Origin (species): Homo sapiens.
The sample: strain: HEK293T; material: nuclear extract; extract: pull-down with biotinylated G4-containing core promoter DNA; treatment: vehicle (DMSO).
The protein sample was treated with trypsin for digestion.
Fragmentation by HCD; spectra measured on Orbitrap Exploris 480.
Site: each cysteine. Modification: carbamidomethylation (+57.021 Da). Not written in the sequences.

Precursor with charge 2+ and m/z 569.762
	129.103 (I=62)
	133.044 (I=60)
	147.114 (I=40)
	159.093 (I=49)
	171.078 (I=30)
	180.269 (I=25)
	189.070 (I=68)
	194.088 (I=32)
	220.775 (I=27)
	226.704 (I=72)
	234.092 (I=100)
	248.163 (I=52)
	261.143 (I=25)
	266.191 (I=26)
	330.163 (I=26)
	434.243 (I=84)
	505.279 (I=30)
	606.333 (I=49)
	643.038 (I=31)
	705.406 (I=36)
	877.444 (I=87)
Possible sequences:
1) CTGDVTAWTK (prob. 99%)
PTMs: only the fixed ones
Chemical formula: C48H75N13O17S
Calculated monoisotopic mass: 1137.5125 Da
Bonds covered: 7 of 9
Neutral mass: 1137.509 Da
Cleavage: one end was not made by the enzyme
Order taken from the database: C1-T2, G3-D4
Annotated peaks:
  129.103 y1-H2O
  133.044 a1
  147.114 y1
  159.093 Imm-W
  234.092 a2
  248.163 y2
  434.243 y3
  505.279 y4
  606.333 y5
  705.406 y6
  877.444 y8